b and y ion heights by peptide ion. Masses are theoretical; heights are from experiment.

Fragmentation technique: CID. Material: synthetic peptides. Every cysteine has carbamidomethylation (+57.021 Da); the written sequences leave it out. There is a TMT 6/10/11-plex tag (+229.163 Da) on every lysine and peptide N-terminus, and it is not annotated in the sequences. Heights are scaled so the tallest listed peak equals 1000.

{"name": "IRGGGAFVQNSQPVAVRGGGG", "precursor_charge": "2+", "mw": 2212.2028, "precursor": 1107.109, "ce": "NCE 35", "mz_array": [343.254, 403.205, 499.355, 502.273, 556.377, 573.310, 613.398, 615.351, 658.867, 670.420, 672.379, 722.897, 736.884, 741.457, 769.432, 771.423, 772.402, 800.913, 820.957, 829.424, 856.476, 857.935, 888.525, 897.490, 906.010, 935.985, 984.522, 987.594, 1012.571, 1041.082, 1069.593, 1115.652, 1226.624, 1229.695, 1316.727, 1325.692, 1444.786, 1472.760, 1541.839, 1543.798, 1600.819, 1640.907, 1657.840, 1711.944, 1714.862, 1811.013, 1967.114], "intensity_array": [30, 20, 50, 40, 20, 70, 30, 50, 60, 30, 20, 170, 10, 50, 240, 90, 10, 10, 150, 30, 180, 40, 80, 120, 250, 200, 500, 130, 140, 280, 1000, 60, 70, 90, 120, 50, 240, 70, 10, 30, 30, 50, 70, 40, 230, 30, 20], "annotation": ["b1", "y5", "b2", "y6", "b3", "y7", "b4", "b10^2", "b11^2", "b5", "y8", "b12^2", "y15^2", "b6", "y9", "b13^2", "y16^2", "y17^2", "b14^2", "y18^2", "b15^2", "y19^2", "b7", "y10", "b16^2", "y20^2", "y11", "b8", "b18^2", "b19^2", "b20^2", "b9", "y13", "b10", "b11", "y14", "b12", "y15", "b13", "y16", "y17", "b14", "y18", "b15", "y19", "b16", "b17"]}

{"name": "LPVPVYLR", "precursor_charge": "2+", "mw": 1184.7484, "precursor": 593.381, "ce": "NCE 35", "mz_array": [175.119, 343.254, 440.307, 451.266, 539.375, 550.335, 647.388, 735.497, 746.456, 843.509, 898.560, 1011.644], "intensity_array": [30, 430, 10, 10, 110, 30, 60, 110, 10, 1000, 80, 80], "annotation": ["y1", "b1", "b2", "y3", "b3", "y4", "y5", "b5", "y6", "y7", "b6", "b7"]}

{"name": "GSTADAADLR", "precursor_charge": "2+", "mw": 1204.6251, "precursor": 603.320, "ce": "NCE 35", "mz_array": [175.119, 287.192, 288.203, 374.224, 475.271, 545.304, 546.308, 660.331, 661.335, 732.373, 803.410, 918.437, 919.448, 1031.521], "intensity_array": [20, 10, 710, 10, 10, 240, 60, 20, 350, 30, 30, 1000, 270, 30], "annotation": ["y1", "b1", "y2", "b2", "b3", "y5", "b4", "y6", "b5", "b6", "b7", "b8", "y9", "b9"]}

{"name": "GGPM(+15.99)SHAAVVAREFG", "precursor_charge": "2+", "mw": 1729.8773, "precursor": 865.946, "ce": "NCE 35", "mz_array": [287.192, 344.213, 389.216, 441.266, 442.218, 460.253, 477.737, 508.251, 527.271, 528.783, 572.299, 576.805, 579.289, 588.301, 612.324, 645.817, 675.333, 678.357, 690.374, 694.343, 722.854, 754.896, 777.425, 812.392, 828.430, 848.462, 883.429, 919.500, 954.466, 1053.535, 1056.558, 1143.591, 1152.603, 1223.640, 1290.626, 1387.679, 1444.700, 1508.784], "intensity_array": [40, 50, 20, 20, 70, 30, 90, 90, 100, 40, 60, 70, 140, 50, 90, 20, 140, 250, 210, 160, 270, 320, 270, 210, 510, 1000, 40, 130, 70, 90, 140, 100, 110, 50, 20, 30, 30, 30], "annotation": ["b1", "b2", "y7^2", "b3", "b7^2", "y9^2", "b8^2", "y4", "b9^2", "y10^2", "y11^2", "b10^2", "y5", "b4", "b11^2", "y12^2", "b5", "y6", "b12^2", "y13^2", "y14^2", "b13^2", "y7", "b6", "b14^2", "y8", "b7", "y9", "b8", "b9", "y10", "y11", "b10", "b11", "y12", "y13", "y14", "b13"]}

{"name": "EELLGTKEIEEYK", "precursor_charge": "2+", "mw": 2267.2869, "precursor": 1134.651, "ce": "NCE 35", "mz_array": [359.213, 376.276, 488.255, 539.339, 601.339, 615.379, 668.382, 679.900, 698.908, 714.424, 736.442, 749.432, 771.445, 777.943, 797.424, 800.964, 834.485, 865.485, 872.493, 891.027, 910.508, 947.016, 955.548, 1039.551, 1229.751, 1358.793, 1396.809, 1471.877, 1497.856, 1554.878, 1600.920, 1667.962, 1729.962, 1781.046, 1893.026, 1910.089], "intensity_array": [130, 240, 700, 630, 660, 30, 480, 150, 110, 530, 80, 130, 230, 470, 400, 180, 230, 440, 160, 600, 530, 420, 790, 420, 240, 600, 350, 300, 200, 1000, 510, 320, 470, 190, 260, 120], "annotation": ["b1", "y1", "b2", "y2", "b3", "b7^2", "y3", "b8^2", "y7^2", "b4", "b9^2", "y8^2", "b5", "y9^2", "y4", "b10^2", "y10^2", "b11^2", "b6", "y11^2", "y5", "b12^2", "y12^2", "y6", "b7", "b8", "y7", "b9", "y8", "y9", "b10", "y10", "b11", "y11", "b12", "y12"]}

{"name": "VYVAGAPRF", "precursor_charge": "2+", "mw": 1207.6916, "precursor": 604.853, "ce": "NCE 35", "mz_array": [329.239, 419.240, 490.277, 492.302, 522.314, 547.299, 591.370, 618.336, 662.407, 717.404, 719.429, 790.466, 880.468], "intensity_array": [344, 94, 31, 312, 438, 188, 250, 281, 219, 250, 344, 844, 1000], "annotation": ["b1", "y3", "y4", "b2", "b8^2", "y5", "b3", "y6", "b4", "y7", "b5", "b6", "y8"]}

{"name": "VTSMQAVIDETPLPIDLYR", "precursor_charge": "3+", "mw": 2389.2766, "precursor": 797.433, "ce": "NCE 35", "mz_array": [329.239, 338.182, 445.261, 544.311, 566.293, 608.832, 648.359, 666.346, 679.377, 722.888, 772.422, 776.430, 847.455, 946.523, 986.567, 1059.607, 1087.615, 1174.634, 1303.677, 1404.724], "intensity_array": [62, 94, 94, 94, 219, 94, 62, 31, 125, 94, 31, 594, 94, 156, 1000, 125, 156, 62, 31, 62], "annotation": ["b1", "y2", "y7^2", "y9^2", "y4", "y10^2", "b4", "y11^2", "y5", "y12^2", "y13^2", "y6", "b6", "b7", "y8", "b8", "y9", "b9", "b10", "b11"]}

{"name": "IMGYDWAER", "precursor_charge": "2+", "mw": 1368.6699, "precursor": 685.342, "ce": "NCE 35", "mz_array": [343.254, 375.199, 474.295, 531.316, 561.278, 676.305, 694.380, 809.406, 839.368, 896.390, 995.486, 1027.430, 1066.523, 1195.566], "intensity_array": [130, 10, 80, 30, 1000, 80, 30, 920, 20, 90, 70, 190, 70, 130], "annotation": ["b1", "y3", "b2", "b3", "y4", "y5", "b4", "b5", "y6", "y7", "b6", "y8", "b7", "b8"]}